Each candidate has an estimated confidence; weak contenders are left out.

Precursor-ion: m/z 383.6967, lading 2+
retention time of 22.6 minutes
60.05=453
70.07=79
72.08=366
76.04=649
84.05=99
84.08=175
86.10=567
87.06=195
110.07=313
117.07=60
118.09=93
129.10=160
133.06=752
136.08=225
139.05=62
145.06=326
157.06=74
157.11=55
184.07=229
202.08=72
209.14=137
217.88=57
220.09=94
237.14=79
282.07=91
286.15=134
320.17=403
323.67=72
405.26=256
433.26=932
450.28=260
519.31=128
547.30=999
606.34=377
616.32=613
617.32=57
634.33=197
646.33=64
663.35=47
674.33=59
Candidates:
- RYLNSGG, probability 75%
Measured neutral mass: 765.379 Da
Marked peaks:
| m/z | ion |
|---|---|
| 60.05 | immonium S |
| 76.04 | y1 |
| 86.10 | immonium L/I |
| 87.06 | immonium N |
| 117.07 | SG-CO internal |
| 133.06 | y2 |
| 136.08 | immonium Y |
| 145.06 | SG internal |
| 202.08 | y3-H2O |
| 220.09 | y3 |
| 320.17 | b2 |
| 405.26 | a3 |
| 433.26 | b3 |
| 519.31 | a4 |
| 547.30 | b4 |
| 606.34 | a5 |
| 616.32 | b5-H2O |
| 634.33 | b5 |
| 674.33 | b6-NH3 |

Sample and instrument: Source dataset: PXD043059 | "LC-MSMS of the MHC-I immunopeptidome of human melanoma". Origin (species): Homo sapiens. Sample conditions: extract: MHC class I immunoprecipitated peptides. Note that the peptides were measured with no protease digestion. The measurements were made on orbitrap.